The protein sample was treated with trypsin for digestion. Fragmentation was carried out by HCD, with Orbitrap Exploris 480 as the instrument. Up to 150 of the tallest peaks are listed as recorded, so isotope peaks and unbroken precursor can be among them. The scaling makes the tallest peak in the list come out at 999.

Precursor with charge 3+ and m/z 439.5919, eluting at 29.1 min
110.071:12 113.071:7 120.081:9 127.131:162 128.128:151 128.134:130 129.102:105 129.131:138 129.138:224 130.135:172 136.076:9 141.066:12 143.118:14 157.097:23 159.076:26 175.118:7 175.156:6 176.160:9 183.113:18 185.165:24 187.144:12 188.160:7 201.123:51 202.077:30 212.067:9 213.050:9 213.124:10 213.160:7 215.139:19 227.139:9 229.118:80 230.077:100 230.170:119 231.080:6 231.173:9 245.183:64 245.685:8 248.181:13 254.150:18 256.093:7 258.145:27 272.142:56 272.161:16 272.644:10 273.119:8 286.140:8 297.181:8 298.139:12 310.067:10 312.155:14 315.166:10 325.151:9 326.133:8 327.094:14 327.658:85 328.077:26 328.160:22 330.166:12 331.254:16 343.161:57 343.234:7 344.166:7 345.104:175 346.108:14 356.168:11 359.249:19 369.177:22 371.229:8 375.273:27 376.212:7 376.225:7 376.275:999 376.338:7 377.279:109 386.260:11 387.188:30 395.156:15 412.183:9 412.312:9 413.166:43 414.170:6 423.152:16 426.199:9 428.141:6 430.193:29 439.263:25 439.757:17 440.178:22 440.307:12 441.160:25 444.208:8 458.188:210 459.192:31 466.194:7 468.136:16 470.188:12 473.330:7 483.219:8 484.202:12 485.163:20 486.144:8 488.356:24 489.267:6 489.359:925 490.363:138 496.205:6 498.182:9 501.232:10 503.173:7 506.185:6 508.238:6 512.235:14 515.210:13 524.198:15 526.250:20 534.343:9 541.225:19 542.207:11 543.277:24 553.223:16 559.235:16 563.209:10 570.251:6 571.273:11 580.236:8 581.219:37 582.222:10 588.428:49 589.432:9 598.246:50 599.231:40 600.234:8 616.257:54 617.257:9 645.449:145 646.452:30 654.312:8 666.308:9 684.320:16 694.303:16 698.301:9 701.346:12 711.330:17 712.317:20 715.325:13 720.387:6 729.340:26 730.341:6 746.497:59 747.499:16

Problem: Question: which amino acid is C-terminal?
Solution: Lysine, symbol K.

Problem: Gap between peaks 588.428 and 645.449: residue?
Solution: Subtraction gives 57.021, which matches the residue mass of glycine (G) (57.021).

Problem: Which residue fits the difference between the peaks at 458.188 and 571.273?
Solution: The residue mass of leucine or isoleucine (L/I) is 113.084, which matches the gap of 113.085.

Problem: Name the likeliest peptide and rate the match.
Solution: IDNDITGVLK(+229.16)
Match confidence: 0.99

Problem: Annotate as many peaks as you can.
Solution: 127.131 -> reporter ion; 128.128 -> reporter ion; 128.134 -> reporter ion; 129.102 -> int GV-CO; 129.131 -> reporter ion; 129.138 -> reporter ion; 130.135 -> reporter ion; 141.066 -> int TG-H2O; 157.097 -> int GV; 159.076 -> int TG; 185.165 -> int VL-CO; 187.144 -> int IT-CO; 201.123 -> a2; 213.160 -> int VL; 215.139 -> int IT; 229.118 -> b2; 230.077 -> int DN; 230.170 -> cleaved tag; 231.080 -> int DN isotope; 231.173 -> cleaved tag isotope; 245.183 -> y2 2+; 245.685 -> y2 2+ isotope; 254.150 -> int ITG-H2O; 258.145 -> int TGV; 272.161 -> int ITG; 312.155 -> int DIT-H2O; 315.166 -> a3; 325.151 -> b3-H2O; 326.133 -> b3-NH3; 330.166 -> int DIT; 343.161 -> b3; 344.166 -> b3 isotope; 345.104 -> int DND; 346.108 -> int DND isotope; 359.249 -> y1-NH3; 371.229 -> int ITGV; 376.275 -> y1; 377.279 -> y1 isotope; 387.188 -> int DITG; 430.193 -> a4; 444.208 -> int NDIT; 458.188 -> b4; 459.192 -> b4 isotope; 489.359 -> y2; 490.363 -> y2 isotope; 543.277 -> a5; 571.273 -> b5; 588.428 -> y3; 589.432 -> y3 isotope; 645.449 -> y4; 646.452 -> y4 isotope; 654.312 -> b6-H2O; 701.346 -> a7; 711.330 -> b7-H2O; 712.317 -> b7-NH3; 729.340 -> b7; 730.341 -> b7 isotope; 746.497 -> y5; 747.499 -> y5 isotope

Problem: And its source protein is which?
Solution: ATP synthase subunit alpha (atpA, A0A411DI82, Chryseobacterium indologenes), residues 505 to 514.

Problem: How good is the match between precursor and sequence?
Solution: The calculated m/z equals 439.5923; accordingly, the error equals -0.9 ppm.